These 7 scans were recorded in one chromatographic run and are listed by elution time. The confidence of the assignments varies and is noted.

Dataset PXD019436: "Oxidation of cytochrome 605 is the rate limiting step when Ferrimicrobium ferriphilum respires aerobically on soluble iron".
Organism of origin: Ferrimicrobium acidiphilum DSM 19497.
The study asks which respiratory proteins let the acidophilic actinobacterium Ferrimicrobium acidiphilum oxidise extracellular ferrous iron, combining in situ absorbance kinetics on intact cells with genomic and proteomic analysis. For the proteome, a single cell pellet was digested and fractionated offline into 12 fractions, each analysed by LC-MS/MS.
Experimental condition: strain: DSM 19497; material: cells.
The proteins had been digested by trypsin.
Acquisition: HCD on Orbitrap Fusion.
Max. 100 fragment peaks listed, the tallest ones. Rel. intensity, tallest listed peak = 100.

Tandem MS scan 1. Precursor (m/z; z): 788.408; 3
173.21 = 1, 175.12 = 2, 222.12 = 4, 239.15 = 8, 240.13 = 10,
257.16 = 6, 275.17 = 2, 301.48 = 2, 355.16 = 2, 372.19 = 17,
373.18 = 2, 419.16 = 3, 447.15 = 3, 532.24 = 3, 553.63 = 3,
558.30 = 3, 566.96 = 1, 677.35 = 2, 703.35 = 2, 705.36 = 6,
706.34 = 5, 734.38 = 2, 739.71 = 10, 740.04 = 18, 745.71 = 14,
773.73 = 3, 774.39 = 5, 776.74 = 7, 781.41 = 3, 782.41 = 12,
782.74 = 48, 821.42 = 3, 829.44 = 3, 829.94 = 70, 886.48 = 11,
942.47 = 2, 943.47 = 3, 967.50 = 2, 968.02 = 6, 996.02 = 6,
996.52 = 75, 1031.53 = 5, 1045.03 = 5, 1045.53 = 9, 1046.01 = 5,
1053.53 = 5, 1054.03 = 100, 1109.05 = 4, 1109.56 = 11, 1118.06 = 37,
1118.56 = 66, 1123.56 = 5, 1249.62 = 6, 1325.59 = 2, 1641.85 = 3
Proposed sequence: KQN[Deamidated]GYIPGVRPGQATQ[Deamidated]QYLSR, 50% / KQN[Deamidated]GYIPGVRPGQATQQ[Deamidated]YLSR, 40% / KQN[Deamidated]GYIPGVRPGQ[Deamidated]ATQQYLSR, 5%
From protein: Protein translocase subunit SecY (secY, A0A0D8FYR4)
Assigned peaks for the leading candidate: y19 2+ (1054.03), y18 2+ (996.52), y15 2+ (829.94), y20 2+ isotope (1118.56), p-NH3 3+ (782.74), y20 2+ (1118.06), b3 (372.19), y20 3+ (745.71), p-H2O 3+ (782.41), y16 2+ (886.48), y20-NH3 2+ (1109.56), b2-NH3 (240.13), y19-NH3 2+ (1045.53), b2-H2O (239.15), b6 (705.36), y17 2+ (968.02), b2 (257.16), y11 (1249.62), y19-H2O 2+ (1045.03), y20-H2O 2+ (1109.05), y15-NH3 (1641.85), y15-NH3 2+ (821.42), y14 2+ (781.41), b3-NH3 (355.16), y1 (175.12)

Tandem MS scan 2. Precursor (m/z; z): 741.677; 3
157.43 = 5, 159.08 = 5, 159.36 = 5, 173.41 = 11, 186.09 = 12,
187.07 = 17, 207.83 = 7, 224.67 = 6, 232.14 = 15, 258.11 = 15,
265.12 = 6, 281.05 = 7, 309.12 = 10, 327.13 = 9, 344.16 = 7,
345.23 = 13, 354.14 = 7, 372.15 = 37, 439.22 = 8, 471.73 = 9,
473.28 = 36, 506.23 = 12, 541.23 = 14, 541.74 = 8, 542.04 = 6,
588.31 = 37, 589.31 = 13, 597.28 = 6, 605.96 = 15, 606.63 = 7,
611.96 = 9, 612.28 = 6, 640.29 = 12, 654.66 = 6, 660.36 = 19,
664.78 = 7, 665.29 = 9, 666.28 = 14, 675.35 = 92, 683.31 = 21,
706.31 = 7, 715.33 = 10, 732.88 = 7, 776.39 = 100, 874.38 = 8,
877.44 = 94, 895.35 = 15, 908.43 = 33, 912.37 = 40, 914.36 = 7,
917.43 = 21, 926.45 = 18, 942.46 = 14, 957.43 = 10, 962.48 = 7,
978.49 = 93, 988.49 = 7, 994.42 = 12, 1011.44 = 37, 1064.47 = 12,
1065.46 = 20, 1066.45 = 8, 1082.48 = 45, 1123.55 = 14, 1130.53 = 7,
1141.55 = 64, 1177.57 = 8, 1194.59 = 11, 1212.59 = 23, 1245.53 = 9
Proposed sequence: ADANPDVN[Deamidated]NVAYTTTSN[Deamidated]QLGR, 60% / ADANPDVNN[Deamidated]VAYTTTSN[Deamidated]QLGR, 30%
From protein: cytochrome-c oxidase (ctaC2, A0A0D8FR91)
Assigned peaks for the leading candidate: y7 (776.39), y8 (877.44), y9 (978.49), y6 (675.35), y10 (1141.55), b11 (1082.48), b9 (912.37), y5 (588.31), b10 (1011.44), b4 (372.15), y4 (473.28), y11 (1212.59), y17-H2O 2+ (917.43), b7 (683.31), b11-NH3 (1065.46), y17 2+ (926.45), b2 (187.07), b3 (258.11), y2 (232.14), b9-NH3 (895.35), internal PDVN[Deamidated]N (541.23), b7-NH3 (666.28), y10-H2O (1123.55), y3 (345.23), b10-NH3 (994.42), internal PDVN[Deamidated]NV (640.29), b11-H2O (1064.47), internal AN (186.09), y11-H2O (1194.59), b12 (1245.53), b7-H2O (665.29), internal NPD (327.13), y8 2+ (439.22), b4-H2O (354.14), a4 (344.16), internal YT (265.12), a2 (159.08)

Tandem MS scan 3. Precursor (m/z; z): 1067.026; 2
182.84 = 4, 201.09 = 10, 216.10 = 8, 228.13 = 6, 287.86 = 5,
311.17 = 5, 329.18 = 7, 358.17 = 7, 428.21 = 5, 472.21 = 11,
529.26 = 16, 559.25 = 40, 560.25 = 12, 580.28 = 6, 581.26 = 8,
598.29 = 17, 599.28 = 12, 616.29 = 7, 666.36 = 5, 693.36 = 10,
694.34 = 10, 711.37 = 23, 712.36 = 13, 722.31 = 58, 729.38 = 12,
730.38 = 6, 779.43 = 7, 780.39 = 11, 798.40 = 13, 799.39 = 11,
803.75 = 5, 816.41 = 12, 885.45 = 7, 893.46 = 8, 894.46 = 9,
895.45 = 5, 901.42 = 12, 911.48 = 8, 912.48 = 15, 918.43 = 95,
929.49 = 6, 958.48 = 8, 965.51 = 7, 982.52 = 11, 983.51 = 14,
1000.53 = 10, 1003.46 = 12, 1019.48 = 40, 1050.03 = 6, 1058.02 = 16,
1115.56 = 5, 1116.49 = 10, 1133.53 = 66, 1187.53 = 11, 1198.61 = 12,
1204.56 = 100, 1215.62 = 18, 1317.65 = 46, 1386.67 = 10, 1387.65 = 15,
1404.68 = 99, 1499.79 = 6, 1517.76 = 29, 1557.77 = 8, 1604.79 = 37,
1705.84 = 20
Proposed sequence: AELNTSLSLANTPVYSNN[Ammonia-loss]NK, 30% / AELNTSLSLANTPVYSNNN[Ammonia-loss]K, 30% / AELNTSLSLANTPVYSN[Ammonia-loss]NNK, 15%
Assigned peaks for the leading candidate: y11 (1204.56), y13 (1404.68), y8 (918.43), y10 (1133.53), y6 (722.31), y12 (1317.65), y9 (1019.48), y5 (559.25), y15 (1604.79), y14 (1517.76), b7-H2O (711.37), y16 (1705.84), b12 (1215.62), b6-H2O (598.29), b5 (529.26), p-H2O 2+ (1058.02), b9-NH3 (912.48), y13-NH3 (1387.65), b10-NH3 (983.51), b8-H2O (798.40), b8 (816.41), b12-NH3 (1198.61), b7 (729.38), b8-NH3 (799.39), b10-H2O (982.52), y4 (472.21), y11-NH3 (1187.53), y13-H2O (1386.67), b10 (1000.53), y10-NH3 (1116.49), b2 (201.09), b15-NH3 (1557.77), b9-H2O (911.48), y18-NH3 2+ (958.48), internal NT (216.10), internal LNT (329.18), b6 (616.29), y3 (358.17), b9 (929.49), internal LN (228.13), b4 (428.21), internal LNT-H2O (311.17)

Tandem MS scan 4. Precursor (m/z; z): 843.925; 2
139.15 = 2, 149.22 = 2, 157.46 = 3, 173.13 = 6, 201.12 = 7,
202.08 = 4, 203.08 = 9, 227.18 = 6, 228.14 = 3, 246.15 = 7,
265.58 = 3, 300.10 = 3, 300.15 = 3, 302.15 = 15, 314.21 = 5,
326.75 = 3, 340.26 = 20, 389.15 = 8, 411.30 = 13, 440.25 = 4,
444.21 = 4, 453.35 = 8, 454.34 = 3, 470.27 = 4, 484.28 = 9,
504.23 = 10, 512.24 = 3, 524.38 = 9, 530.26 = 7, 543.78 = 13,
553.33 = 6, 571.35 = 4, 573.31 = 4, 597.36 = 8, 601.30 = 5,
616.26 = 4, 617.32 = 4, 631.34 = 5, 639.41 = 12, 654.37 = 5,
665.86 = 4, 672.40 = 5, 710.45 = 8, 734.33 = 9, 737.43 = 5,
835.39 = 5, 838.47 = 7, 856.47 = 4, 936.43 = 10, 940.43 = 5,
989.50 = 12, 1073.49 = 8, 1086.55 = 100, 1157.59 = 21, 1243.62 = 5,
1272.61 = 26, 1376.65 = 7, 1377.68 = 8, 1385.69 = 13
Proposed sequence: MAVLDAPPGMSVQ[Deamidated]Q[Deamidated]IK, 80%
Assigned peaks: y10 (1086.55), y12 (1272.61), y11 (1157.59), b3 (302.15), y10 2+ (543.78), y13 (1385.69), y9 (989.50), b2 (203.08), b5 (530.26), b6 (601.30), a6 (573.31), internal LDA (300.15)

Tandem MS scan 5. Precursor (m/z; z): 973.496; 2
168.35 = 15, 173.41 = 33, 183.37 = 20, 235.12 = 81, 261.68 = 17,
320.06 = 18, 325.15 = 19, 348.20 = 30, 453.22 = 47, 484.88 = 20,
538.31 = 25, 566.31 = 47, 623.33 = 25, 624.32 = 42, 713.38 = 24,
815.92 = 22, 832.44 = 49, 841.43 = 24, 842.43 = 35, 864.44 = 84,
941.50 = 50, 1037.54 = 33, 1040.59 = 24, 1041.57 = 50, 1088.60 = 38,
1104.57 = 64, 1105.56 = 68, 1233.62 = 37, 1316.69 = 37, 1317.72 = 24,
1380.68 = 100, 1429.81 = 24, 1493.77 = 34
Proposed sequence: AFPHIFQ[Deamidated]PLSAM[Oxidation]NSQIK, 50% / AFPHIFQPLSAM[Oxidation]NSQ[Deamidated]IK, 20% / AFPHIFQPLSAM[Oxidation]N[Deamidated]SQIK, 15%
From protein: Uncharacterized protein (FEAC_18960, A0A0D8FVY4)
Assigned peaks for the leading candidate: y12 (1380.68), y15 2+ (864.44), y10 (1104.57), p-CH4SO 2+ (941.50), y15-CH4SO 2+ (832.44), b5 (566.31), b4 (453.22), internal PHIFQ[Deamidated] (624.32), y12-CH4SO (1316.69), y11 (1233.62), b7 (842.43), y13 (1493.77), internal PHI (348.20), a5 (538.31), b6 (713.38), y14 2+ (815.92)

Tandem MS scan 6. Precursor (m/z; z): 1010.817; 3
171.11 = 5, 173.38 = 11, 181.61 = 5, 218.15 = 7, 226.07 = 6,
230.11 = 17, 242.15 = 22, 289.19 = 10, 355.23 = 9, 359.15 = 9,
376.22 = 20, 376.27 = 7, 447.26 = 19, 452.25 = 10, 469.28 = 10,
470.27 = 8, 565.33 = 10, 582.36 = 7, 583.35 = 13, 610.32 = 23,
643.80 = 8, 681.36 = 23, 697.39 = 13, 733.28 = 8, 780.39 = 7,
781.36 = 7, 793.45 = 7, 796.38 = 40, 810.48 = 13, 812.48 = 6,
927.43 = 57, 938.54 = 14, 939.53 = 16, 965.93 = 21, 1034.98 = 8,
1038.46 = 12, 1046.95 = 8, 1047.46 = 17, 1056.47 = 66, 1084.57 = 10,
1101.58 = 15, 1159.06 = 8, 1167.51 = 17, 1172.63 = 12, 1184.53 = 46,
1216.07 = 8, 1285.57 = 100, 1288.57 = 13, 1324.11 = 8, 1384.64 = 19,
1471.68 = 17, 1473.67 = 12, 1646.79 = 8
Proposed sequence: GLALN[Deamidated]LNLQYAN[Deamidated]GNTSVTQEMDAYASAAK, 55% / GLALNLN[Deamidated]LQYAN[Deamidated]GNTSVTQEMDAYASAAK, 30% / GLALN[Deamidated]LNLQYANGN[Deamidated]TSVTQEMDAYASAAK, 5%
From protein: Periplasmic oligopeptide-binding protein (oppA, A0A0D8FXN5)
Assigned peaks for the leading candidate: y12 (1285.57), y10 (1056.47), y9 (927.43), y11 (1184.53), y8 (796.38), y6 (610.32), y7 (681.36), b3 (242.15), y4 (376.22), y5 (447.26), y13 (1384.64), y14 (1471.68), internal TQ (230.11), y22 2+ (1167.51), b10 (1101.58), b9 (938.54), b6 (583.35), b7 (697.39), b8 (810.48), y10-H2O (1038.46), b11 (1172.63), b6-H2O (565.33), b5-H2O (452.25), b10-NH3 (1084.57), y3 (289.19), internal TQE (359.15), b4 (355.23), b5 (470.27), y20 2+ (1046.95), b16 (1646.79), y2 (218.15), b8-NH3 (793.45), b2 (171.11)

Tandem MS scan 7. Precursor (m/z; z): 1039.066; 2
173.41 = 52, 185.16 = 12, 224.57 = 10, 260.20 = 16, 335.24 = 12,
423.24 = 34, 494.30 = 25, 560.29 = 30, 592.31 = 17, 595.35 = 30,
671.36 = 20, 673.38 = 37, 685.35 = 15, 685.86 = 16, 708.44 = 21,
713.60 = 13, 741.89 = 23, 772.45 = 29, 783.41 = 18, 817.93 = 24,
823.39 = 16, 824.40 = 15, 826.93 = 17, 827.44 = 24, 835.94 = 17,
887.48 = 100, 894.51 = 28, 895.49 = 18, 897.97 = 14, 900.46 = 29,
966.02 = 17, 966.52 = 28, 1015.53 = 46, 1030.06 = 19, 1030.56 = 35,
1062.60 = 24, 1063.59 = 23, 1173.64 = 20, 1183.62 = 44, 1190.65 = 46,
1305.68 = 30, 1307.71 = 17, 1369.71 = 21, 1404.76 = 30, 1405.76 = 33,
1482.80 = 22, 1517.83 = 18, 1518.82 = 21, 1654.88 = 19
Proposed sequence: unidentified